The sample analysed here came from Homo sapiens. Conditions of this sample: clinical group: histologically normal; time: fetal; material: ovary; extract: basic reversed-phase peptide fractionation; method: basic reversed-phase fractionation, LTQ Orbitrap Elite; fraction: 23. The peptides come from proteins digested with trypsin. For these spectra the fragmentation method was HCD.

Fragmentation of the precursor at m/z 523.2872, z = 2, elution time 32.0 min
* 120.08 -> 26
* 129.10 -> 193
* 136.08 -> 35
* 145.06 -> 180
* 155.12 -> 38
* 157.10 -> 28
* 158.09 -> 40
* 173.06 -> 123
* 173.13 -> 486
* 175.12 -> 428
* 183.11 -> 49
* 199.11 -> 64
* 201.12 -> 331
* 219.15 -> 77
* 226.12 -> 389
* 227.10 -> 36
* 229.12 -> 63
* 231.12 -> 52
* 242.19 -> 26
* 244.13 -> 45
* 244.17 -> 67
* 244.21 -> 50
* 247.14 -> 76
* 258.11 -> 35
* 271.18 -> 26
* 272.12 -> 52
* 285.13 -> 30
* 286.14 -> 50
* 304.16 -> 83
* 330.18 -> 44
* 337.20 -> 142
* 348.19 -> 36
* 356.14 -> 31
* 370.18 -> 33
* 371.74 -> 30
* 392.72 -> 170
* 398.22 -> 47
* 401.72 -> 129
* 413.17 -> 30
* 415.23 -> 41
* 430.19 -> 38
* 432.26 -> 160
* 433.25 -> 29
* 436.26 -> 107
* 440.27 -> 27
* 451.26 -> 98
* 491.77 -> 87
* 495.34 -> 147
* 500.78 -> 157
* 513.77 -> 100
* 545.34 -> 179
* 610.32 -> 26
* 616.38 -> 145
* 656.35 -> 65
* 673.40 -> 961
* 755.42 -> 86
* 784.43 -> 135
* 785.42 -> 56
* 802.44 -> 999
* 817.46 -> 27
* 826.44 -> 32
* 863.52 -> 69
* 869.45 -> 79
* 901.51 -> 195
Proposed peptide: [Carbamyl]-TVEGALKER (near certain, 99%)
Elemental formula: C43H76N14O16
Precursor mass error: +3.3 ppm
Matched intensity: 65%
Bond coverage: 8 of 8
Source protein: MICOS complex subunit MIC60 (IMMT, Q16891)
Position in protein: 276-284
Precursor neutral mass: 1044.560 Da
Fragment annotation: b1 145.06, y1-17 158.09, y1 175.12, internal-VE-28 201.12, b2-18 226.12, internal-VE 229.12, internal-LK 242.19, b2 244.13, internal-EGA 258.11, internal-VEG 286.14, y2 304.16, y6^2 337.20, y7-18^2 392.72, y7^2 401.72, y3-17 415.23, b4 430.19, y3 432.26, y8^2 451.26, y4 545.34, y5 616.38, y6 673.40, y7-18 784.43, y7-17 785.42, y7 802.44, y8 901.51